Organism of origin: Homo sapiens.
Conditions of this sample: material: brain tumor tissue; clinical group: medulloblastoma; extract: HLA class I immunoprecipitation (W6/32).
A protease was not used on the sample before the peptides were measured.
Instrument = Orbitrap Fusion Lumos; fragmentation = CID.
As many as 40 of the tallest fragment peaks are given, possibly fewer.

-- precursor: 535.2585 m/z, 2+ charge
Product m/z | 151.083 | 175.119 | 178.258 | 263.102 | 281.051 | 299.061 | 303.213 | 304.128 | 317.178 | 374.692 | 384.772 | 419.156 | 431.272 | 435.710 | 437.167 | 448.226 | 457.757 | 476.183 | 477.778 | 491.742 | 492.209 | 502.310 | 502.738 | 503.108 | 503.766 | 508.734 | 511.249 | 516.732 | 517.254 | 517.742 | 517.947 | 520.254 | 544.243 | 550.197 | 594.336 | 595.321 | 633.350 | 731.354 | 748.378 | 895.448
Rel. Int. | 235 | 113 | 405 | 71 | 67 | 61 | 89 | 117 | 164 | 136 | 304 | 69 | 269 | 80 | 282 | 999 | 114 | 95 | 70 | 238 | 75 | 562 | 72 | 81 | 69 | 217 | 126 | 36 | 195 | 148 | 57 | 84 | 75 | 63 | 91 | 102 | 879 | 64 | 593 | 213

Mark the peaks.
175.119 -> y1, 263.102 -> int FD, 303.213 -> y2, 304.128 -> b3-H2O, 317.178 -> y5^2, 374.692 -> y6^2, 419.156 -> b4-H2O, 431.272 -> y3, 437.167 -> b4, 448.226 -> y7^2, 491.742 -> y8^2, 502.310 -> y4, 550.197 -> b5-H2O, 633.350 -> y5, 731.354 -> y6-NH3, 748.378 -> y6, 895.448 -> y7

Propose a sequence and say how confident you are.
SSFDMAQKR (confidence 0.99)

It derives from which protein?
Regulator of G-protein signaling 5 (RGS5, O15539), residues 149 to 157.

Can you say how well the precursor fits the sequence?
The deviation from the calculated m/z of 535.2584 is +0.2 ppm.

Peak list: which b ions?
b4.